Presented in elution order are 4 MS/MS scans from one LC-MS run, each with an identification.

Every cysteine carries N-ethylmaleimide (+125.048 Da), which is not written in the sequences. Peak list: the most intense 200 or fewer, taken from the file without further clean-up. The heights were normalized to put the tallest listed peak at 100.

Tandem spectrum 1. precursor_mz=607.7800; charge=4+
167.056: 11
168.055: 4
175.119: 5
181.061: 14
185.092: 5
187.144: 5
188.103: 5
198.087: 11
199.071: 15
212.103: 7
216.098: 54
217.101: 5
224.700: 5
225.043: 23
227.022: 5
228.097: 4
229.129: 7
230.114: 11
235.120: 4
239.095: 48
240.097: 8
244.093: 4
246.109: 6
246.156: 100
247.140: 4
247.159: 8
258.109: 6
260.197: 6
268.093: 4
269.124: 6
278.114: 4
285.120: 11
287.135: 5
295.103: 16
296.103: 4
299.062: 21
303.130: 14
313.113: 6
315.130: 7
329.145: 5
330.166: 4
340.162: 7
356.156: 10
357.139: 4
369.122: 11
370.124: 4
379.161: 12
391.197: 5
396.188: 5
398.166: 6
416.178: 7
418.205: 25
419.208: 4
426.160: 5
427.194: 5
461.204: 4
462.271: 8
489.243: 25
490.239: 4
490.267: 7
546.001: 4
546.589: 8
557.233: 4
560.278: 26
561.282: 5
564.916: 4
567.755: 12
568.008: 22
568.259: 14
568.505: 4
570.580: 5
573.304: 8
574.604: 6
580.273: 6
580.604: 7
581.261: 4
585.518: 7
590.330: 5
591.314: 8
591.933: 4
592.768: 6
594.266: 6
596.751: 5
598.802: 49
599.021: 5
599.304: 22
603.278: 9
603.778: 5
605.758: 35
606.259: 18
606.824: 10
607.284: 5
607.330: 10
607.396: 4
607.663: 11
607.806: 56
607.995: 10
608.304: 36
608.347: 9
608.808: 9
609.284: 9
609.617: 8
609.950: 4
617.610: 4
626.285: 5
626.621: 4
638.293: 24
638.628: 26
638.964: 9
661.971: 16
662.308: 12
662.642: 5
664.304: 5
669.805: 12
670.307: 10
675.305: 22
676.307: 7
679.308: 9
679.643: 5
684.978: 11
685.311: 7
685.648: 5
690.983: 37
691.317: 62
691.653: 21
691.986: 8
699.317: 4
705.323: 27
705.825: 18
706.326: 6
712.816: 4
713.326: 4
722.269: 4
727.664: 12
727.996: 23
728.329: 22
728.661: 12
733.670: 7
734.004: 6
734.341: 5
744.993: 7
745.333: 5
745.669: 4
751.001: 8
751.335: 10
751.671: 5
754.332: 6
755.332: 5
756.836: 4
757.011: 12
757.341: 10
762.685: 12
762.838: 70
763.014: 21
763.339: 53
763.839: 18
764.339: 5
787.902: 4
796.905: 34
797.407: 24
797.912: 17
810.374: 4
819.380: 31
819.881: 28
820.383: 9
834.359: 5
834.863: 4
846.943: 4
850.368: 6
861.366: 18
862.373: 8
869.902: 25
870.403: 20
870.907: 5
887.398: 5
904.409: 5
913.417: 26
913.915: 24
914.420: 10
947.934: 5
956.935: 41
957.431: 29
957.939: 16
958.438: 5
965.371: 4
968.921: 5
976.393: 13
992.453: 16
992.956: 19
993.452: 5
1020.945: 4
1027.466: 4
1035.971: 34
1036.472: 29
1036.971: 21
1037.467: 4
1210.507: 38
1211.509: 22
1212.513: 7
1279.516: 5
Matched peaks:
| m/z | ion |
|---|---|
| 246.156 | y2 |
| 762.838 | y15^2 |
| 691.317 | y21^3 M+1 |
| 216.098 | SQ internal |
| 763.339 | y15^2 M+1 |
| 956.935 | y19^2 |
| 1210.507 | y12 |
| 690.983 | y21^3 |
| 605.758 | y12^2 |
| 1035.971 | y21^2 |
| 819.380 | y16^2 |
| 1036.472 | y21^2 M+1 |
| 957.431 | y19^2 M+1 |
| 819.881 | y16^2 M+1 |
| 705.323 | y14^2 |
| 560.278 | y6 |
| 913.417 | y18^2 |
| 638.628 | y19^3 M+1 |
| 869.902 | y17^2 |
| 489.243 | y5 |
| 418.205 | y4 |
| 913.915 | y18^2 M+1 |
| 638.293 | y19^3 |
| 675.305 | y7 |
| 1211.509 | y12 M+1 |
| 691.653 | y21^3 M+2 |
| 1036.971 | y21^2 M+2 |
| 763.014 | y23^3 M+1 |
| 870.403 | y17^2 M+1 |
| 992.956 | y20^2 M+1 |
| 705.825 | y14^2 M+1 |
| 861.366 | y9 |
| 763.839 | y15^2 M+2 |
| 606.259 | y12^2 M+1 |
| 957.939 | y19^2 M+2 |
| 661.971 | y20^3 |
| 992.453 | y20^2 |
| 303.130 | SQS internal |
| 976.393 | y10 |
| 669.805 | y13^2 |
| 762.685 | y23^3 |
| 662.308 | y20^3 M+1 |
| 285.120 | SQS-H2O internal |
| 198.087 | SQ-H2O internal |
| 230.114 | b3 |
| 670.307 | y13^2 M+1 |
| 914.420 | y18^2 M+2 |
| 638.964 | y19^3 M+2 |
| 820.383 | y16^2 M+2 |
| 603.278 | b7 |
| 691.986 | y21^3 M+3 |
| 247.159 | y2 M+1 |
| 546.589 | y16^3 |
| 862.373 | y9 M+1 |
| 733.670 | y22^3 |
| 580.604 | y17^3 M+1 |
| 212.103 | b3-H2O |
| 1212.513 | y12 M+2 |
| 229.129 | y2-NH3 |
| 340.162 | b4-H2O |
| 315.130 | DAAG internal |
| 676.307 | y7 M+1 |
| 258.109 | DAA internal |
| 706.326 | y14^2 M+2 |
| 734.004 | y22^3 M+1 |
| 580.273 | y17^3 |
| 246.109 | SAS internal |
| 269.124 | ASQ-H2O internal |
| 427.194 | b5-H2O |
| 734.341 | y22^3 M+2 |
| 175.119 | y1 |
| 561.282 | y6 M+1 |
| 993.452 | y20^2 M+2 |
| 764.339 | y15^2 M+3 |
| 217.101 | SQ internal M+1 |
| 904.409 | y18-H2O^2 |
| 662.642 | y20^3 M+2 |
| 287.135 | ASQ internal |
| 596.751 | y12-H2O^2 |
| 870.907 | y17^2 M+2 |
| 958.438 | y19^2 M+3 |
| 188.103 | SQ-CO internal |
| 947.934 | y19-H2O^2 |
| 419.208 | y4 M+1 |
| 557.233 | y11^2 |
| 235.120 | PH internal |
| 1027.466 | y21-NH3^2 |
| 244.093 | AGD internal |
| 330.166 | TID internal |
| 228.097 | SAS-H2O internal |
| 1037.467 | y21^2 M+3 |
| 810.374 | y16-H2O^2 |
Candidate: AASQSASSTIDAKPHDGEDAAGDAR (prob. 99%)
Formula: C96H154N32O42
Share of listed intensity explained: 60%
Order taken from the database: G17-E18, G22-D23

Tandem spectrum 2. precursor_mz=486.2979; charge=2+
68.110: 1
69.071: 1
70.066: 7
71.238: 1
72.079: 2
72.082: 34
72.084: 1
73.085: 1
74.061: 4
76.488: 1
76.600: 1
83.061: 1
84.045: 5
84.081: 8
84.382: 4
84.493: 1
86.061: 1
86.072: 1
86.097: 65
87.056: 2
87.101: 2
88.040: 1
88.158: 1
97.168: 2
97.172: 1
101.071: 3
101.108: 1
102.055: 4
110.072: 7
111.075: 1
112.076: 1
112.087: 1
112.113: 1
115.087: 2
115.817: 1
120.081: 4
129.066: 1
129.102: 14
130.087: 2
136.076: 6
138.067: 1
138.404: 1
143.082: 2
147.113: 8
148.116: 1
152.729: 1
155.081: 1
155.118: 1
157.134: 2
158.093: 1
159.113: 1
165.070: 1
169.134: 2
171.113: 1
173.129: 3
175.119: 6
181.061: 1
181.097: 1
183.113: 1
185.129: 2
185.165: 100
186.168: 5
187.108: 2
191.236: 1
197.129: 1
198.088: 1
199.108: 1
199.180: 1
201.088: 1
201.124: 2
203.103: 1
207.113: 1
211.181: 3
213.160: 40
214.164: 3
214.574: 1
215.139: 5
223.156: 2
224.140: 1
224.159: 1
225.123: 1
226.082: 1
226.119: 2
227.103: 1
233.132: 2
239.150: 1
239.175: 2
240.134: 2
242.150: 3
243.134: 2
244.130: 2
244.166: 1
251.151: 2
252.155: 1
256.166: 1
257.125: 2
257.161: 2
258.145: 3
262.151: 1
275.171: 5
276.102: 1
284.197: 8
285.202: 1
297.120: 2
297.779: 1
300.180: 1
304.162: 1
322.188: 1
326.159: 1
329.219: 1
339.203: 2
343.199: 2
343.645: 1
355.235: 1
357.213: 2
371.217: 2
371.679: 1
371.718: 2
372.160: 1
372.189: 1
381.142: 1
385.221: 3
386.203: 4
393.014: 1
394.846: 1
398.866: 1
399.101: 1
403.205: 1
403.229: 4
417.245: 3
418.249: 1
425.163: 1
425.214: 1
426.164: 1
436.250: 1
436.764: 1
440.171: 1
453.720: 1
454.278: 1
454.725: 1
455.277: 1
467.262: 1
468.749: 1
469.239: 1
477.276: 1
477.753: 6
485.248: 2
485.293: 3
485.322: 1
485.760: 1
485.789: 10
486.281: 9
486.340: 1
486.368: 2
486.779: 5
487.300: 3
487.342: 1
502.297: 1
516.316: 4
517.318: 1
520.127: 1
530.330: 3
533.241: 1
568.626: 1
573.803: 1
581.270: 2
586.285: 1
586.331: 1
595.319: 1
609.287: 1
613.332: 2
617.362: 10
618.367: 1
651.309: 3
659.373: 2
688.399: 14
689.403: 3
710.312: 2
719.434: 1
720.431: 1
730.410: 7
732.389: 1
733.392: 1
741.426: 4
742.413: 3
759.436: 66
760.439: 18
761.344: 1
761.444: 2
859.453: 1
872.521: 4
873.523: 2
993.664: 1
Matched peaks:
| m/z | ion |
|---|---|
| 185.165 | a2 |
| 759.436 | y7 |
| 86.097 | imm(L/I) |
| 213.160 | b2 |
| 72.082 | imm(V) |
| 760.439 | y7 M+1 |
| 688.399 | y6 |
| 129.102 | y1-H2O |
| 617.362 | y5 |
| 147.113 | y1 |
| 284.197 | b3 |
| 84.081 | imm(K-NH3) |
| 186.168 | a2 M+1 |
| 84.045 | imm(Q-NH3) |
| 275.171 | y2 |
| 215.139 | TL internal |
| 516.316 | y4 |
| 74.061 | imm(T) |
| 741.426 | y7-H2O |
| 403.229 | y3 |
| 386.203 | y3-NH3 |
| 872.521 | y8 |
| 385.221 | y3-H2O |
| 742.413 | y7-NH3 |
| 214.164 | b2 M+1 |
| 258.145 | y2-NH3 |
| 242.150 | LQ internal |
| 689.403 | y6 M+1 |
| 101.071 | imm(Q) |
| 343.199 | TLQ internal |
| 157.134 | IA-CO internal |
| 130.087 | y1-NH3 |
| 185.129 | IA internal |
| 87.101 | imm(L/I) M+1 |
| 143.082 | AA internal |
| 357.213 | IAAT internal |
| 873.523 | y8 M+1 |
| 244.130 | AAT internal |
| 115.087 | AA-CO internal |
| 257.125 | QQ internal |
| 761.444 | y7 M+2 |
| 257.161 | y2-H2O |
| 226.119 | AAT-H2O internal |
| 371.217 | y7-H2O^2 |
| 197.129 | TL-H2O internal |
| 618.367 | y5 M+1 |
| 355.235 | b4 |
| 73.085 | imm(V) M+1 |
| 101.108 | imm(K) |
| 300.180 | y5-H2O^2 |
| 517.318 | y4 M+1 |
| 148.116 | y1 M+1 |
| 436.764 | y8^2 |
| 285.202 | b3 M+1 |
| 256.166 | IAA internal |
Candidate: VIAATLQQK (prob. 99%)
Formula: C43H78N12O13
Share of listed intensity explained: 69%
Order taken from the database: none

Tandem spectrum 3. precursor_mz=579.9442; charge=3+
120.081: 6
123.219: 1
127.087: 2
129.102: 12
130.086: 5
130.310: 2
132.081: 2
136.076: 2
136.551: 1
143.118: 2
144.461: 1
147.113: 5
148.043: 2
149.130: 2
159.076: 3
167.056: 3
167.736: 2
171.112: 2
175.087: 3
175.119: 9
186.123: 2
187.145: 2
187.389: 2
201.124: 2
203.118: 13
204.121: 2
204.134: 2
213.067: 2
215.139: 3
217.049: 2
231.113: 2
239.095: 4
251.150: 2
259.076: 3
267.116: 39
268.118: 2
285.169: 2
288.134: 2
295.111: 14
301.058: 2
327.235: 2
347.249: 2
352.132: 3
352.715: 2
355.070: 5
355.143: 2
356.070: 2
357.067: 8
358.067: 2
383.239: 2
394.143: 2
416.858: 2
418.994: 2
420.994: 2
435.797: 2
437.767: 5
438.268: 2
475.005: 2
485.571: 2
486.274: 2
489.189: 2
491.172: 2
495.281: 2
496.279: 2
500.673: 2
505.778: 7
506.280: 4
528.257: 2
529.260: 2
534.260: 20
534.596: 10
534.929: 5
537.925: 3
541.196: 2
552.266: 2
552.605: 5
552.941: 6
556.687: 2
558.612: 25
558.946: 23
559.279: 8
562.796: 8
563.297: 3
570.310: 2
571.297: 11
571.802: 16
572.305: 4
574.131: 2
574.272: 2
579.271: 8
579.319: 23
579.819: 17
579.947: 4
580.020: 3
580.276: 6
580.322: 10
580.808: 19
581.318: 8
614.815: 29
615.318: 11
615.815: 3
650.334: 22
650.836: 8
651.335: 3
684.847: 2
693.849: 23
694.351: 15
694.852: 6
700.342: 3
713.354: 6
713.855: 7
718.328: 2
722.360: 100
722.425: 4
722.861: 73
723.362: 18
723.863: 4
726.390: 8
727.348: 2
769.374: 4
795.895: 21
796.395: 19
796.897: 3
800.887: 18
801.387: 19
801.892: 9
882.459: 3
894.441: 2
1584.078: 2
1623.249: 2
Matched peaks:
| m/z | ion |
|---|---|
| 722.360 | y15^2 |
| 722.861 | y15^2 M+1 |
| 267.116 | a2 |
| 614.815 | y12^2 |
| 558.612 | p-CH4SO^3 |
| 693.849 | y14^2 |
| 558.946 | p-CH4SO^3 M+1 |
| 650.334 | y13^2 |
| 795.895 | y16^2 |
| 796.395 | y16^2 M+1 |
| 723.362 | y15^2 M+2 |
| 694.351 | y14^2 M+1 |
| 295.111 | b2 |
| 615.318 | y12^2 M+1 |
| 571.297 | y11^2 |
| 175.119 | y1 |
| 559.279 | p-CH4SO^3 M+2 |
| 650.836 | y13^2 M+1 |
| 726.390 | y7 |
| 505.778 | y10^2 |
| 713.855 | y15-H2O^2 M+1 |
| 694.852 | y14^2 M+2 |
| 580.276 | p^3 M+1 |
| 120.081 | imm(F) |
| 713.354 | y15-H2O^2 |
| 579.947 | p^3 |
| 723.863 | y15^2 M+3 |
| 506.280 | y10^2 M+1 |
| 796.897 | y16^2 M+2 |
| 651.335 | y13^2 M+2 |
| 159.076 | SA internal |
| 352.132 | b3 |
| 615.815 | y12^2 M+2 |
| 268.118 | a2 M+1 |
| 288.134 | b3-CH4SO |
| 285.169 | y2-H2O |
| 574.272 | p-NH3^3 |
| 684.847 | y14-H2O^2 |
| 231.113 | b2-CH4SO |
| 718.328 | b15^2 |
Candidate: M(+15.99)FGSASMAGRPTPAGQR (prob. 99%)
Formula: C71H116N24O23S2
Share of listed intensity explained: 58%
Order taken from the database: A8-R10, P11-G15

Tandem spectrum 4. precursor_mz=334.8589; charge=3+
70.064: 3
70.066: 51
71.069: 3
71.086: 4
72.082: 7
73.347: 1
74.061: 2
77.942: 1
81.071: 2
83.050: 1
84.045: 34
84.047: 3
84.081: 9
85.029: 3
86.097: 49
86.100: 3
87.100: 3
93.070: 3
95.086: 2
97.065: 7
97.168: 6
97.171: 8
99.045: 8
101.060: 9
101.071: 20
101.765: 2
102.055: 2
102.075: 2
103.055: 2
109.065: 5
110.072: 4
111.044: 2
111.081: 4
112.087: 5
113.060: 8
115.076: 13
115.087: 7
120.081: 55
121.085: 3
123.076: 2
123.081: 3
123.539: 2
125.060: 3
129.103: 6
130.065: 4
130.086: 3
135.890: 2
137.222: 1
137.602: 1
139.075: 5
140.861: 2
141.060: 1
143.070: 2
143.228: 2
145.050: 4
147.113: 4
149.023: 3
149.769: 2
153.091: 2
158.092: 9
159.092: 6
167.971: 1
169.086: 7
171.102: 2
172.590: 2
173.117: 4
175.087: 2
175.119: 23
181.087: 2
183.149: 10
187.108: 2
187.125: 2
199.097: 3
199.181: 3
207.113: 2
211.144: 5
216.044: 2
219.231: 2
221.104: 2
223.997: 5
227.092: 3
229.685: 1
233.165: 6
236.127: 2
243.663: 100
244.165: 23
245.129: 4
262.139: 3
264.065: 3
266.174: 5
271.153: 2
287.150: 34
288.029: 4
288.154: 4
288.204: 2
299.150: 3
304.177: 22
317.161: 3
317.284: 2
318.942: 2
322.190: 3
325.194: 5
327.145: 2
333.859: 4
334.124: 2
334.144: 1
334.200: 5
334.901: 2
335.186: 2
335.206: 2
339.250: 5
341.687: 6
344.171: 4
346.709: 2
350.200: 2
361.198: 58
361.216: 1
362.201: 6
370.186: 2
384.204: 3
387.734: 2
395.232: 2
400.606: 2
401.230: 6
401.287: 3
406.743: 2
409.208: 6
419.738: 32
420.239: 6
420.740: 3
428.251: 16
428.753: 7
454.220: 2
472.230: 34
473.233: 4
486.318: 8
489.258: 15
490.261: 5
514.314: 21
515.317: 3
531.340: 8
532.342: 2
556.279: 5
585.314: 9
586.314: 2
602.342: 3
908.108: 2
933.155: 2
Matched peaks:
| m/z | ion |
|---|---|
| 361.198 | y2 |
| 120.081 | imm(F) |
| 70.066 | imm(P) |
| 86.097 | imm(L/I) |
| 472.230 | y3-NH3 |
| 287.150 | b2-NH3 |
| 84.045 | imm(Q-NH3) |
| 419.738 | y6-NH3^2 |
| 175.119 | y1 |
| 304.177 | b2 |
| 514.314 | b4 |
| 101.071 | imm(Q) |
| 428.251 | y6^2 |
| 489.258 | y3 |
| 183.149 | PL-CO internal |
| 158.092 | y1-NH3 |
| 585.314 | y4-NH3 |
| 486.318 | a4 |
| 428.753 | y6^2 M+1 |
| 341.687 | y5-NH3^2 |
| 362.201 | y2 M+1 |
| 420.239 | y6-NH3^2 M+1 |
| 401.230 | b3 |
| 159.092 | imm(W) |
| 112.087 | imm(R-NH3) |
| 211.144 | PL internal |
| 490.261 | y3 M+1 |
| 288.154 | b2-NH3 M+1 |
| 473.233 | y3-NH3 M+1 |
| 344.171 | y2-NH3 |
| 245.129 | y3^2 |
| 420.740 | y6-NH3^2 M+2 |
| 71.069 | imm(P) M+1 |
| 515.317 | b4 M+1 |
| 602.342 | y4 |
| 121.085 | imm(F) M+1 |
| 87.100 | imm(L/I) M+1 |
| 384.204 | b3-NH3 |
| 350.200 | y5^2 |
| 102.075 | imm(Q) M+1 |
| 172.590 | y2-NH3^2 |
| 586.314 | y4-NH3 M+1 |
Candidate: FRPLQWR (prob. 99%)
Formula: C48H71N15O9
Share of listed intensity explained: 57%
Order taken from the database: none

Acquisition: The sample derives from Drosophila melanogaster. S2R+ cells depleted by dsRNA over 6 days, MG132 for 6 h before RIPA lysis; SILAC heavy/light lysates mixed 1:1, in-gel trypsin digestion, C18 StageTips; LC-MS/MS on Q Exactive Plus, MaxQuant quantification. The peptides come from proteins digested with trypsin. Instrument: Q Exactive Plus, HCD.